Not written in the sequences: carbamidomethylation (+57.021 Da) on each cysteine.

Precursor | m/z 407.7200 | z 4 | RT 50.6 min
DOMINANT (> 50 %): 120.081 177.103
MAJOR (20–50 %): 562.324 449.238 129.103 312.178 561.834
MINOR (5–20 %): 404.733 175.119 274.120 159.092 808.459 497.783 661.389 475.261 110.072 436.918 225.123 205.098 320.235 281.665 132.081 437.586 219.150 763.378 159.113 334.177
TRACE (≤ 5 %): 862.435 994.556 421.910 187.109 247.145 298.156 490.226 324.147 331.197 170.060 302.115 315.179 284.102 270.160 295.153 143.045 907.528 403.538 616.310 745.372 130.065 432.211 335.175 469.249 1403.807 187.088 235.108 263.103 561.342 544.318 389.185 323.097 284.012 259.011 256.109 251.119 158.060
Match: GFDWKSVFVIHHR
How sure: 0.99
Formula: C78H110N22O17
Calculated mass: 1626.8419 Da
Mass error: +5.5 ppm
Bond coverage: 11 of 12
Protein: Zinc finger protein 446 (ZNF446, Q9NWS9)
Location: 340-352
Species: Homo sapiens
Neutral mass: 1626.851 Da
Stretches of unproven order: G1-F2
Peak labels:
  110.072 immonium H
  120.081 immonium F
  159.092 immonium W
  159.113 int. SV-28
  175.119 y(1)
  177.103 a(2)
  187.088 b(2)-18
  187.109 int. SV
  205.098 b(2)
  219.150 int. VF-28
  225.123 y(3)^2
  235.108 int. FD-28
  247.145 int. VF
  263.103 int. FD
  270.160 y(6)^3
  281.665 y(4)^2
  295.153 y(2)-17
  302.115 b(3)-18
  312.178 y(2)
  331.197 y(5)^2
  334.177 int. SVF
  404.733 y(6)^2
  432.211 y(3)-17
  436.918 y(10)^3
  449.238 y(3)
  475.261 y(11)^3
  497.783 y(8)^2
  561.834 y(9)^2
  562.324 y(4)
  661.389 y(5)
  808.459 y(6)
  907.528 y(7)
  994.556 y(8)

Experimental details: The sample derives from Homo sapiens. The peptides result from digestion with trypsin. MS2 fragmentation method: HCD.